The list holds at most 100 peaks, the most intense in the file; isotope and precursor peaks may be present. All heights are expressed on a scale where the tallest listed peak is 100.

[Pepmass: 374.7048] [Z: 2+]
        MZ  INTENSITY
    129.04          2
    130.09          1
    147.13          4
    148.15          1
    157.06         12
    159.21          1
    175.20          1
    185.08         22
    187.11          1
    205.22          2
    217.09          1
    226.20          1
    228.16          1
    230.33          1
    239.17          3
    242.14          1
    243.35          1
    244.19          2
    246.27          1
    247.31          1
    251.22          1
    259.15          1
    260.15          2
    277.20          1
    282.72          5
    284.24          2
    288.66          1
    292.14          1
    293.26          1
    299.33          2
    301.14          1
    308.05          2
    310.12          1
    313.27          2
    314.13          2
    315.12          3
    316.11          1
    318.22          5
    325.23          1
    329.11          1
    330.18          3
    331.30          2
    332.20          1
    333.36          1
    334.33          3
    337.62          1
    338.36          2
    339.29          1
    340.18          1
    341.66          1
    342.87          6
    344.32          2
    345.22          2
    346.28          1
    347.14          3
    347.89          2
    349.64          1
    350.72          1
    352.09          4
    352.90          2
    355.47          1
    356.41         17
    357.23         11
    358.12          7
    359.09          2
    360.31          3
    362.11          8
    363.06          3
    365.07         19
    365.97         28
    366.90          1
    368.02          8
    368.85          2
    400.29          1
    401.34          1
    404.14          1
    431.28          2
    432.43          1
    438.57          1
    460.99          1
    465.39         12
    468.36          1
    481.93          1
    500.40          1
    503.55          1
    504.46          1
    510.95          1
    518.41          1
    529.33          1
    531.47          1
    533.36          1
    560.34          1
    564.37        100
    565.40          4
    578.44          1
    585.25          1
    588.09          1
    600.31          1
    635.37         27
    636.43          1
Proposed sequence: IAVM(+15.99)NGK
Conf.: 98%
Calculated monoisotopic mass: 747.3949 Da
Explained intensity: 54%
Bond coverage: 5 of 6
Residues the ladder does not order: N5-G6
Assignments:
mz,ion
564.37,y5
365.97,prec-H2O 2+
635.37,y6
185.08,b2
465.39,y4
157.06,a2
318.22,y3
282.72,y5 2+
147.13,y1
565.40,y5 isotope
284.24,b3
636.43,y6 isotope

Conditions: Origin (species): Bacteroides thetaiotaomicron. Bacteroides thetaiotaomicron strain 3731 was grown on seaweed-derived carrageenan or galactose as the sole carbon source, in triplicate. Soluble, secreted and membrane proteomes were enriched and analysed by LC-MS/MS to find proteins used in seaweed polysaccharide degradation. Sample conditions: strain: 3731. Protein digestion was performed with trypsin. The mass spectrometer used for acquisition was LTQ Orbitrap Classic. The fragment scans are low resolution (about ±0.5 m/z).